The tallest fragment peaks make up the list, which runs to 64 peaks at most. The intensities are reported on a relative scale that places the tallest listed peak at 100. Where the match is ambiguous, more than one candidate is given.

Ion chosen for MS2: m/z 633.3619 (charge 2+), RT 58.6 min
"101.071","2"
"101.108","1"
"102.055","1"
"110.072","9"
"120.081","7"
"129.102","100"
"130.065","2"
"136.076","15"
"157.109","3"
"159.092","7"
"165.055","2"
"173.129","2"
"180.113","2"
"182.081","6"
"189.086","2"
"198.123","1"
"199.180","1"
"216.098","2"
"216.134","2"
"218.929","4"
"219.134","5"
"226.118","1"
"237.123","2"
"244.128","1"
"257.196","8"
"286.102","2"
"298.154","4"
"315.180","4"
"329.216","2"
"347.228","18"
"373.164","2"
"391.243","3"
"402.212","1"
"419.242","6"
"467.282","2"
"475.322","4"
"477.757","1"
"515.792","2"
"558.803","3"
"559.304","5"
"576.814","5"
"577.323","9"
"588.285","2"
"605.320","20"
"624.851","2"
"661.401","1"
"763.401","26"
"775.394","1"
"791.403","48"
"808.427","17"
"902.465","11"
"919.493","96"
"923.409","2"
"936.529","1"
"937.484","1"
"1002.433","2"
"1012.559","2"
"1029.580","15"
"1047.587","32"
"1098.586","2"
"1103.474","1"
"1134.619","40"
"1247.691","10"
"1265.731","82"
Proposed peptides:
  RYVWWKKSL | high, 99%
Mods: none
Share of listed intensity explained: 58%
Species: Homo sapiens
Neutral mass: 1264.709 Da
Annotation:
m/z 919.493: b6
m/z 791.403: b5
m/z 1134.619: b8
m/z 1047.587: b7
m/z 763.401: a5
m/z 605.320: b4
m/z 347.228: y3
m/z 1029.580: b7-H2O
m/z 136.076: immonium Y
m/z 902.465: b6-NH3
m/z 577.323: a4
m/z 257.196: internal KK
m/z 159.092: immonium W
m/z 419.242: b3
m/z 219.134: y2
m/z 559.304: b8-NH3++
m/z 475.322: y4
m/z 315.180: internal WK
m/z 391.243: a3
m/z 558.803: b8-H2O++
m/z 588.285: b4-NH3
m/z 624.851: parent-NH3++
m/z 216.134: internal KS
m/z 373.164: internal WW
m/z 329.216: y3-H2O
m/z 402.212: b3-NH3
m/z 198.123: internal KS-H2O
m/z 661.401: y5
m/z 101.108: immonium K

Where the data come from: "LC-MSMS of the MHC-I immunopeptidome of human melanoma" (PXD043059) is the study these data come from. The sample is from Homo sapiens. The sample: extract: MHC class I immunoprecipitated peptides. These peptides were analyzed without prior protease digestion. Data were collected on orbitrap.